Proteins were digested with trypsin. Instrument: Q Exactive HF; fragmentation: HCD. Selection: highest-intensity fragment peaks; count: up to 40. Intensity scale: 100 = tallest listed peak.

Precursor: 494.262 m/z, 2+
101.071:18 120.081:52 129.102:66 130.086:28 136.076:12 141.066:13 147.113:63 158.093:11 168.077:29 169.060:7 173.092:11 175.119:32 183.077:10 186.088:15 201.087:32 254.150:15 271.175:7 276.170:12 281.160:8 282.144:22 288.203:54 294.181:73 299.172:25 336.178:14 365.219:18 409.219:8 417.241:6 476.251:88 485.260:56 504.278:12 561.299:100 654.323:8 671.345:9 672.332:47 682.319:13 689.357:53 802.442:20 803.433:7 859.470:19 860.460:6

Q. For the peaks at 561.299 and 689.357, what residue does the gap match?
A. A gap of 128.058 fits glutamine (Q), residue mass 128.059.

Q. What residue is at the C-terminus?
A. R, arginine.

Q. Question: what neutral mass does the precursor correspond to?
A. The neutral mass is 986.509 Da, from (m/z − 1.00728) × 2.

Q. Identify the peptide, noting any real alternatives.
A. QGLQGSEIR
Match confidence: almost certain
Lower-ranked matches: -

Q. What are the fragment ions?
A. {"y5": 561.30, "precursor-H2O++": 485.26, "y2": 288.20, "y6": 689.36, "y6-NH3": 672.33, "y1": 175.12, "b2-H2O": 168.08, "b3": 299.17, "b3-NH3": 282.14, "y7": 802.44, "y8": 859.47, "a1": 101.07, "b2": 186.09, "y6-H2O++": 336.18, "b7-H2O": 682.32, "y4": 504.28, "a2": 158.09, "y6-H2O": 671.35, "b4-H2O": 409.22, "b3-H2O": 281.16, "b2-NH3": 169.06, "a3": 271.18, "y3": 417.24}

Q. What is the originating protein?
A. Aminotransferase (CD630_36640, Q181R8), residues 10 to 18.